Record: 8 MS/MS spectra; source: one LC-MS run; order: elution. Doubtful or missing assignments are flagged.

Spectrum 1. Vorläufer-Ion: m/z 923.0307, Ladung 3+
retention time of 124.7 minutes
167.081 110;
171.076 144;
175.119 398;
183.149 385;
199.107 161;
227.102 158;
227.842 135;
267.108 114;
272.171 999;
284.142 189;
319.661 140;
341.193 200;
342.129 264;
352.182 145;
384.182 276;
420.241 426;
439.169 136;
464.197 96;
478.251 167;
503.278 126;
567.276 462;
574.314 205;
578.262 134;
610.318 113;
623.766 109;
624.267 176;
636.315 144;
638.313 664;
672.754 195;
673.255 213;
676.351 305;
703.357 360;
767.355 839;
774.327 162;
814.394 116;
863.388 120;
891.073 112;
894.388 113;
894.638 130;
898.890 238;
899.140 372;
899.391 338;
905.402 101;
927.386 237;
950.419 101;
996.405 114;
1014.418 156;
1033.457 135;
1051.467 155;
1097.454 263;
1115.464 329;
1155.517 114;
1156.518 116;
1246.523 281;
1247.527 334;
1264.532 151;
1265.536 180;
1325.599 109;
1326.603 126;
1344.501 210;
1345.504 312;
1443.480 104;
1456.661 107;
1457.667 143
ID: (tmtpro)-DM(ox)AEC(cam)STPLPEDC(cam)S(ph)PTHS(ph)PR
Conf.: 99%
Next best: none close
Modifications: a TMTpro tag on the N-terminus, oxidation on M2, carbamidomethylation on C5, carbamidomethylation on C13, phosphorylation on S14 and phosphorylation on S18
Molecular formula: C99[13C]7H170N28[15N]2O46P2S3
Monoisotopic mass: 2766.0698 Da
Error: +0.2 ppm
Matched intensity: 64%
Bond coverage: 12 of 19
Organism: Homo sapiens
Marked peaks: {"175.119": "y1", "199.107": "int(TP)", "227.102": "int(PE)", "272.171": "y2", "341.193": "y3-98", "342.129": "int(PED)", "420.241": "b1", "439.169": "y3", "478.251": "y4-98", "503.278": "b2-64", "567.276": "b2", "574.314": "b3-64", "610.318": "a3", "638.313": "b3", "672.754": "y11-98^2", "673.255": "y11-98^2 iso1", "676.351": "y6-98", "703.357": "b4-64", "767.355": "b4", "774.327": "y6", "863.388": "b5-64", "899.391": "a5", "927.386": "b5", "950.419": "b6-64", "996.405": "b6-18", "1014.418": "b6", "1051.467": "b7-64", "1097.454": "b7-18", "1115.464": "b7", "1325.599": "b9", "1326.603": "b9 iso1", "1344.501": "y11-98", "1345.504": "y11-98 iso1"}

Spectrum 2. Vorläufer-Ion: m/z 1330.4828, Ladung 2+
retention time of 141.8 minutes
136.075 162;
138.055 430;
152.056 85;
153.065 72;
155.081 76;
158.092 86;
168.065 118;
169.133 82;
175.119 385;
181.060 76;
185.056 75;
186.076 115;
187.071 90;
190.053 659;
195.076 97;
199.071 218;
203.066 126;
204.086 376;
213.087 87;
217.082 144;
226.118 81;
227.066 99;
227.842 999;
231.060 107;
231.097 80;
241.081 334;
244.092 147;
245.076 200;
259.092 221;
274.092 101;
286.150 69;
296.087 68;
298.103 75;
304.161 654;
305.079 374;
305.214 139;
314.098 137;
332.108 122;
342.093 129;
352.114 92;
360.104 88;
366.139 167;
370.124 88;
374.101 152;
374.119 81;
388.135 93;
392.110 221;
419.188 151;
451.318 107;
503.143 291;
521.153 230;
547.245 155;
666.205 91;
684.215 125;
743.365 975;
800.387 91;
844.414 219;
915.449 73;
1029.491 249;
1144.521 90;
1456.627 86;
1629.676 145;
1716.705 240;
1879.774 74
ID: (ac)-M(ox)DSEYYSGDQS(ph)DDGGATPVQDER
Conf.: 75%
Next best: (ac)-M(ox)DSEYYS(ph)GDQSDDGGATPVQDER 15%
Organism: Homo sapiens
Marked peaks, assuming the first: {"136.075": "immonium Y", "158.092": "y1-17", "175.119": "y1", "185.056": "int(DS-18)", "190.053": "b1", "199.071": "int(SE-18)", "203.066": "int(DS)", "217.082": "int(SE)", "227.066": "int(DE-18)", "231.060": "int(DD)", "241.081": "b2-64", "244.092": "int(DQ)", "245.076": "int(DE)", "286.150": "y2-18", "304.161": "y2", "305.079": "b2", "314.098": "int(DSE-18)", "332.108": "int(DSE)", "374.101": "b3-18", "392.110": "b3", "419.188": "y3", "503.143": "b4-18", "521.153": "b4", "547.245": "y4", "666.205": "b5-18", "684.215": "b5", "743.365": "y6", "844.414": "y7", "915.449": "y8", "1029.491": "y10", "1144.521": "y11", "1456.627": "y14-98"}

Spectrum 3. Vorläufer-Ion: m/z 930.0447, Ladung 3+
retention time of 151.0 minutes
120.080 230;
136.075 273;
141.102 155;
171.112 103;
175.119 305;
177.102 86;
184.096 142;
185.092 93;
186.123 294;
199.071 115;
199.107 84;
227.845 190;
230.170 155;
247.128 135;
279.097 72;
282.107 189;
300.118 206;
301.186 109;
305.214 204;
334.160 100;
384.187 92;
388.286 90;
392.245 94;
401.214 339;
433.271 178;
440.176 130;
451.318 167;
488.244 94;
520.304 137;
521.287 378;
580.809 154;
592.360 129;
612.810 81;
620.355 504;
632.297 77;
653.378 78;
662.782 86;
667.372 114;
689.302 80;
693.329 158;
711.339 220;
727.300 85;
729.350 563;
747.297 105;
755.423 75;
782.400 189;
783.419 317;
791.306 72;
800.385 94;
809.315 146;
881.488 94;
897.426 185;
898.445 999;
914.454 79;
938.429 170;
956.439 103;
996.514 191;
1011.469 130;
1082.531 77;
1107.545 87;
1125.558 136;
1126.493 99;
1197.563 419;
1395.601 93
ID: (tmtpro)-SEVYDPSDPTGS(ph)DSS(ph)APGSSPER
Conf.: 35%
Next best: (tmtpro)-SEVYDPSDPTGS(ph)DS(ph)SAPGSSPER 30%; (tmtpro)-SEVYDPSDPT(ph)GSDSS(ph)APGSSPER 10%; (tmtpro)-SEVYDPSDPT(ph)GSDS(ph)SAPGSSPER 10%
Organism: Homo sapiens
Marked peaks, assuming the first: {"136.075": "immonium Y", "171.112": "int(PT-28)", "175.119": "y1", "185.092": "int(PS)", "199.107": "int(PT)", "279.097": "int(YD)", "282.107": "int(DPS-18)", "300.118": "int(DPS)", "305.214": "cleaved tag", "384.187": "y3-17", "392.245": "b1", "401.214": "y3", "488.244": "y4", "521.287": "b2", "592.360": "a3", "620.355": "b3", "632.297": "y6", "711.339": "y7-18", "729.350": "y7", "747.297": "y15-98^2", "755.423": "a4", "783.419": "b4", "800.385": "y8", "898.445": "b5", "956.439": "y10-98", "1082.531": "b7", "1197.563": "b8"}

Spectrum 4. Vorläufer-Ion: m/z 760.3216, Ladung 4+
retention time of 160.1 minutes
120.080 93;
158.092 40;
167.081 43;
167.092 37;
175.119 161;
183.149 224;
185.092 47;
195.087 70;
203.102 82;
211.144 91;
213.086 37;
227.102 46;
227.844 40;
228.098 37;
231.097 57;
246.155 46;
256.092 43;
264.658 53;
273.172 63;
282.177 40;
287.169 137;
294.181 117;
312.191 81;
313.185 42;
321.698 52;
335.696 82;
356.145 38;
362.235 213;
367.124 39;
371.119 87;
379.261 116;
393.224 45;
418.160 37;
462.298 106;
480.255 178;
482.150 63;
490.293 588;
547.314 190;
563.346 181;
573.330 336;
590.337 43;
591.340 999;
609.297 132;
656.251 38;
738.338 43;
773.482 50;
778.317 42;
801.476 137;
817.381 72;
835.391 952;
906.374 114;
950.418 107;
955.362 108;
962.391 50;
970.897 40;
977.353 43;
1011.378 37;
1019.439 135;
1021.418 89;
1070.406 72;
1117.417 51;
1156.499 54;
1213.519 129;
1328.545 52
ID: (tmtpro)-GQTPLTEGS(ph)EDLDGHS(ph)DPEESFAR
Conf.: 95%
Next best: (tmtpro)-GQTPLT(ph)EGSEDLDGHS(ph)DPEESFAR 5%
Modifications: a TMTpro tag on the N-terminus, phosphorylation on S9 and phosphorylation on S16
Molecular formula: C114[13C]7H187N31[15N]2O54P2
Monoisotopic mass: 3037.2552 Da
Error: +0.7 ppm
Matched intensity: 79%
Bond coverage: 14 of 23
Organism: Homo sapiens
Marked peaks, assuming the first: {"120.080": "immonium F", "158.092": "y1-17", "167.092": "int(GH-28)", "175.119": "y1", "183.149": "int(PL-28)", "185.092": "int(DP-28)", "195.087": "int(GH)", "203.102": "int(TE-28)", "211.144": "int(PL)", "213.086": "int(DP)", "227.102": "int(PE)", "231.097": "int(TE)", "246.155": "y2", "294.181": "int(TPL-18)", "312.191": "int(TPL)", "356.145": "int(PEE)", "362.235": "b1", "393.224": "y3", "462.298": "a2", "480.255": "y4", "490.293": "b2", "563.346": "a3", "573.330": "b3-18", "591.340": "b3", "609.297": "y5", "656.251": "y11^2", "738.338": "y6", "773.482": "a5", "801.476": "b5", "817.381": "y7-18", "835.391": "y7", "950.418": "y8", "955.362": "y17-98^2", "1019.439": "y9-98", "1070.406": "y19-98^2", "1117.417": "y9", "1156.499": "y10-98", "1213.519": "y11-98", "1328.545": "y12-98"}

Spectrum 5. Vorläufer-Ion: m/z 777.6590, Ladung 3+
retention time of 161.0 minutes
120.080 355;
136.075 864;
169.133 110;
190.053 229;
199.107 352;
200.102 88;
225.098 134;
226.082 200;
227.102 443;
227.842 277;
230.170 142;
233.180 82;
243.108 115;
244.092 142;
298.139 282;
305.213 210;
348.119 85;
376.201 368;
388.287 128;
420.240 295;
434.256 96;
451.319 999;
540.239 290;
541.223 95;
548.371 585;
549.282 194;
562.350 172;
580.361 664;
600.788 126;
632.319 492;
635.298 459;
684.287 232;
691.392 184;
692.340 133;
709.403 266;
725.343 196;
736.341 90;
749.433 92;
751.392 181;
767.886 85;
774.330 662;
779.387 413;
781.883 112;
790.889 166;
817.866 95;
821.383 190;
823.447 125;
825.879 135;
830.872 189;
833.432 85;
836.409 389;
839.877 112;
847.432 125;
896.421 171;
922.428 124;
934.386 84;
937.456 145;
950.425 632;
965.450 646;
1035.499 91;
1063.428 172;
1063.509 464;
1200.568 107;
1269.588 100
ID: (tmtpro)-DET(ph)FGEYS(ph)DNEEK(tmtpro)
Conf.: 90%
Next best: (tmtpro)-DET(ph)FGEY(ph)SDNEEK(tmtpro) 10%
Modifications: a TMTpro tag on the N-terminus, phosphorylation on T3, phosphorylation on S8 and a TMTpro tag on K13
Molecular formula: C81[13C]14H143N17[15N]4O42P2
Monoisotopic mass: 2329.9526 Da
Error: +1.1 ppm
Matched intensity: 41%
Bond coverage: 8 of 12
Marked peaks, assuming the first: {"120.080": "immonium F", "136.075": "immonium Y", "305.213": "cleaved tag", "420.240": "b1", "451.319": "y1", "549.282": "b2", "562.350": "y2-18", "580.361": "y2", "632.319": "b3-98", "691.392": "y3-18", "709.403": "y3", "779.387": "b4-98", "823.447": "y4", "836.409": "b5-98", "934.386": "b5", "965.450": "b6-98", "1063.428": "b6"}

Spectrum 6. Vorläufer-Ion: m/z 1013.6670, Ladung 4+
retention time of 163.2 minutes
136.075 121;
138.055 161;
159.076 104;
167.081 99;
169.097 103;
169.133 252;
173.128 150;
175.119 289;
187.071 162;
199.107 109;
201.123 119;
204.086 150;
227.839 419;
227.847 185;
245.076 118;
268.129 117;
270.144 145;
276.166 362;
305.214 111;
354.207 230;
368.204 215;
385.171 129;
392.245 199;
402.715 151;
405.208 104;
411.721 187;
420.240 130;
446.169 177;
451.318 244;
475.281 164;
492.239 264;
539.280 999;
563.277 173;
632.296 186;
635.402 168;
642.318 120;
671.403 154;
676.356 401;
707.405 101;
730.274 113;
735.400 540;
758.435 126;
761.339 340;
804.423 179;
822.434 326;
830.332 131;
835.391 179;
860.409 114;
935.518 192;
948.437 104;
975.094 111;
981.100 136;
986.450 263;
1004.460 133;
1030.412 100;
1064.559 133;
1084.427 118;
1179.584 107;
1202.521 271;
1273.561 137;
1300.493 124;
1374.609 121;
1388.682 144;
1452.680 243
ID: (tmtpro)-SM(ox)PVSLEDSGEPTSC(cam)PATDAETAS(ph)EGSVES(ph)ASETR
Conf.: 30%
Next best: (tmtpro)-SM(ox)PVSLEDSGEPTSC(cam)PATDAET(ph)ASEGSVES(ph)ASETR 20%; (tmtpro)-SM(ox)PVSLEDSGEPTS(ph)C(cam)PATDAETASEGSVES(ph)ASETR 15%; (tmtpro)-SM(ox)PVSLEDSGEPTSC(cam)PATDAETASEGS(ph)VES(ph)ASETR 10%
Marked peaks, assuming the first: {"159.076": "int(AS)", "169.097": "int(PA)", "173.128": "int(SL-28)", "175.119": "y1", "187.071": "int(GE)", "199.107": "int(PT)", "201.123": "int(SL)", "245.076": "int(ED)", "270.144": "int(PAT)", "276.166": "y2", "305.214": "cleaved tag", "385.171": "int(GEPT)", "392.245": "b1", "405.208": "y3", "446.169": "int(PTSC(cam))", "475.281": "b2-64", "492.239": "y4", "539.280": "b2", "563.277": "y5", "632.296": "y6-98", "671.403": "b4-64", "707.405": "a4", "730.274": "y6", "735.400": "b4", "758.435": "b5-64", "761.339": "y7-98", "804.423": "b5-18", "822.434": "b5", "860.409": "y8-98", "935.518": "b6", "1004.460": "y10-98", "1064.559": "b7", "1084.427": "y10-18", "1179.584": "b8", "1300.493": "y24^2", "1388.682": "b11-64", "1452.680": "b11"}

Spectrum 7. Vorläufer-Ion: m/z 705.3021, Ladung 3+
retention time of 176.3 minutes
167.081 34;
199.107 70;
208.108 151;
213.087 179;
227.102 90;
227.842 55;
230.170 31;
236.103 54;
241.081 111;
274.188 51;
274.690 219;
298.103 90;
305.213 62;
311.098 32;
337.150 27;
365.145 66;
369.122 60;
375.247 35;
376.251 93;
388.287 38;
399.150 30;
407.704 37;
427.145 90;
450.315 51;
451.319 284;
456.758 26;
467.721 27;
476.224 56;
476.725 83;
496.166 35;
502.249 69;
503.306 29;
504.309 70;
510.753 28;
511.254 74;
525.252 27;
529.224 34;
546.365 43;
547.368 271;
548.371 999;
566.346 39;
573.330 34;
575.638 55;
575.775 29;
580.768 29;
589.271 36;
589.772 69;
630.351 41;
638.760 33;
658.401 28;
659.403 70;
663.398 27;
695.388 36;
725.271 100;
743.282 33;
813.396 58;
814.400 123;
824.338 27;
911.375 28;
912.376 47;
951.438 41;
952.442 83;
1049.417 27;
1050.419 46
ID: (ac)-S(ph)EGESQTVLSSGS(ph)DPK(tmtpro)
Conf.: 25%
Next best: (ac)-S(ph)EGESQTVLS(ph)SGSDPK(tmtpro) 25%; (ac)-S(ph)EGESQTVLSS(ph)GSDPK(tmtpro) 25%
Marked peaks, assuming the first: {"241.081": "b2-98", "274.690": "y2^2", "298.103": "b3-98", "305.213": "cleaved tag", "427.145": "b4-98", "451.319": "y1", "548.371": "y2", "663.398": "y3", "743.282": "b7-98"}

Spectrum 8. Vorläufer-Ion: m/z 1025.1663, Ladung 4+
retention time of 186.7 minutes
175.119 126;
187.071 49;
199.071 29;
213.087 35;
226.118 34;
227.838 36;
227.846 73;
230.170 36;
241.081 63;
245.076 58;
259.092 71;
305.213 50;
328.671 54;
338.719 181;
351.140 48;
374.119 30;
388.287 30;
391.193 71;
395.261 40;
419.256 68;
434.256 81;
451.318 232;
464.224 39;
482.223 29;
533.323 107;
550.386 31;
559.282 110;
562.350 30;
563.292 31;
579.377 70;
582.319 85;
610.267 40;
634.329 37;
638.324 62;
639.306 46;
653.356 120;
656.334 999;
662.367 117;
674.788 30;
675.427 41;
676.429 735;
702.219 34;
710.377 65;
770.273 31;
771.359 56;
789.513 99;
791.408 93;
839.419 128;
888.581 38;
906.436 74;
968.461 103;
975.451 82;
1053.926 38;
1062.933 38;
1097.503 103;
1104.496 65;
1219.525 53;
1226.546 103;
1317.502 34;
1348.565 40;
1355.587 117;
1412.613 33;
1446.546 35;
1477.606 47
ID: (tmtpro)-EVEEDS(ph)EDEEM(ox)S(ph)EDEEDDSSGEEVVIPQK(tmtpro)
Conf.: 40%
Next best: (tmtpro)-EVEEDS(ph)EDEEM(ox)SEDEEDDS(ph)SGEEVVIPQK(tmtpro) 30%; (tmtpro)-EVEEDS(ph)EDEEM(ox)SEDEEDDSS(ph)GEEVVIPQK(tmtpro) 30%
Organism: Homo sapiens
Marked peaks, assuming the first: {"305.213": "cleaved tag", "338.719": "y3^2", "374.119": "int(EED)", "395.261": "y4^2", "434.256": "b1", "451.318": "y1", "533.323": "b2", "562.350": "y2-17", "579.377": "y2", "662.367": "b3", "676.429": "y3", "789.513": "y4", "791.408": "b4", "888.581": "y5", "906.436": "b5", "975.451": "b6-98", "1104.496": "b7-98", "1219.525": "b8-98", "1317.502": "b8", "1348.565": "b9-98", "1446.546": "b9", "1477.606": "b10-98"}

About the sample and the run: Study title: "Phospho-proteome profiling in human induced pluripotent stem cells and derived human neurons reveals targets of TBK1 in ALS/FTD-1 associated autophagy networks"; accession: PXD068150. Source organism: Homo sapiens. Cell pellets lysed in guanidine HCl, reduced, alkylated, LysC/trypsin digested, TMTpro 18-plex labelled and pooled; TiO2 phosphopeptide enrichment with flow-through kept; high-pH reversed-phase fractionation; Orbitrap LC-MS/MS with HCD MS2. Sample conditions: method: TMTpro 18-plex, Orbitrap HCD MS2. Digest: trypsin. Fragmentation by HCD.